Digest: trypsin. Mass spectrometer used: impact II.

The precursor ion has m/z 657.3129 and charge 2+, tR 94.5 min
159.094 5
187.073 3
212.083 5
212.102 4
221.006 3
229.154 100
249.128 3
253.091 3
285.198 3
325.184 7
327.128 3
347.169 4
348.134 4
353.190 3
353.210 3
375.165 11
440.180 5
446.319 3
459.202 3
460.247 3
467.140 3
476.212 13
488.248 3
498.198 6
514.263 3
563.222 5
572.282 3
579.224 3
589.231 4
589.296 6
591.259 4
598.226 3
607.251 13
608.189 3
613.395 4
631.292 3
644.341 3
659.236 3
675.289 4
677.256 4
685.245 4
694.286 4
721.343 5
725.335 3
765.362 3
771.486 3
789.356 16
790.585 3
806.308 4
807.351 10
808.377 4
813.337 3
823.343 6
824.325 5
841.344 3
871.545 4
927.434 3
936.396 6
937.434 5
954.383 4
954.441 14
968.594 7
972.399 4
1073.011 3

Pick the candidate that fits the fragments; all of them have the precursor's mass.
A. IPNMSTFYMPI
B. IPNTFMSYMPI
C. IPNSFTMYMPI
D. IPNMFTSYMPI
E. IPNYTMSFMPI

IPNYTMSFMPI, option E. The b and y ion matches total 3 for A, 3 for B, 3 for C, 3 for D and 6 for E.

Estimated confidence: 98%
Identified fragments:
229.154	y2
725.335	y6
325.184	b3
488.248	b4
589.296	b5
954.441	b8
808.377	y7-18
789.356	b7-18
375.165	internal PNY
476.212	internal PNYT
607.251	internal PNYTM
694.286	internal PNYTMS